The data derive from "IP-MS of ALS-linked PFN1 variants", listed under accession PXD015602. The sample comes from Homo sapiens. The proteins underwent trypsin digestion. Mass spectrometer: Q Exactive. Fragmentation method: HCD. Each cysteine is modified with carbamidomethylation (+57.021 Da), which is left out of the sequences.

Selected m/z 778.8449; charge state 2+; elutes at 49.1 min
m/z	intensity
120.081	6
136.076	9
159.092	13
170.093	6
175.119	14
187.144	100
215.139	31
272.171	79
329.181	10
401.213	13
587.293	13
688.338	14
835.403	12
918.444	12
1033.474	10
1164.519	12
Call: TLNMDM(ox)FTWEPR (55%); TLNM(ox)DMFTWEPR (40%)
The peaks do not settle the modification site.
Organism: Homo sapiens
Fragment annotation (first sequence):
  120.081 immonium F
  159.092 immonium W
  175.119 y1
  187.144 a2
  215.139 b2
  272.171 y2
  329.181 b3
  401.213 y3
  587.293 y4
  688.338 y5
  835.403 y6
  918.444 y7-CH4SO
  1033.474 y8-CH4SO
  1164.519 y9-CH4SO